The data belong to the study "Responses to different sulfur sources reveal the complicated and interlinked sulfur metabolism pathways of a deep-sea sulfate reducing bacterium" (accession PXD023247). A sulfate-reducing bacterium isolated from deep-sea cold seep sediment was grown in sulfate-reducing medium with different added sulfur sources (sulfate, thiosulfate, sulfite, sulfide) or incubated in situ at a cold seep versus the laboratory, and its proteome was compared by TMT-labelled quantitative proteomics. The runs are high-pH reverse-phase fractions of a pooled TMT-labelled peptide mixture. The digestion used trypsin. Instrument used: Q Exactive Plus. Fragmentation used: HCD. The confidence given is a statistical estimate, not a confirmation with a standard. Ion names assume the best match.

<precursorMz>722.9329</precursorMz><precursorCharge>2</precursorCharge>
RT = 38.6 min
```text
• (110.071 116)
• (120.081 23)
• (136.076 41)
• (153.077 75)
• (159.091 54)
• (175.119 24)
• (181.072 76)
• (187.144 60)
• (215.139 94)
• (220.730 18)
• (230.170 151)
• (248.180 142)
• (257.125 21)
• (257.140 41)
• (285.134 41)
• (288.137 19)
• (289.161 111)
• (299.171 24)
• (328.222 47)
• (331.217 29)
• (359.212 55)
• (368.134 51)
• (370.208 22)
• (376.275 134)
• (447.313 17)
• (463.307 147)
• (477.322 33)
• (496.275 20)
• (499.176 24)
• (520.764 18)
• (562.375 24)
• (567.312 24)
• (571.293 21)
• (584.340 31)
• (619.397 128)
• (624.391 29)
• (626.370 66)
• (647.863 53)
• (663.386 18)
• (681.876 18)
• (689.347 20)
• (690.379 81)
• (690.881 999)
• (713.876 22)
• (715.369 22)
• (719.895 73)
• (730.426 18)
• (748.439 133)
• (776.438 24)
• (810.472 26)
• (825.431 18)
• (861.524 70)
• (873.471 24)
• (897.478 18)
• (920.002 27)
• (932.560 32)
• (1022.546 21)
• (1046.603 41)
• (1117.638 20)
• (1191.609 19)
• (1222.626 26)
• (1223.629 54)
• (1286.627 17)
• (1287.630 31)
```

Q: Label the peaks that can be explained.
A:
a2	187.14
b2	215.14
tag ion	230.17
internal ANA	257.13
internal LAN	299.17
b3	328.22
internal LANA	370.21
y1	376.28
y2	463.31
b5-NH3	496.28
y3	562.38
b6-NH3	567.31
b6	584.34
y4	619.40
y5-H2O	730.43
y5	748.44
y6	861.52
y7	932.56
y8	1046.60
y9	1117.64

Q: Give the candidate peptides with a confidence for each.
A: TLLANAIEGVSK(+229.16) (high)

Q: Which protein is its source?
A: Large ribosomal subunit protein uL6 (rplF, A0A6P1ZCN2), residues 70 to 81.

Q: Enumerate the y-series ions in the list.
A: y1, y2, y3, y4, y5, y6, y7, y8 and y9.

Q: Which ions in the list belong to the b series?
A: b2, b3 and b6.

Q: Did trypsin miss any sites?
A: Zero missed sites.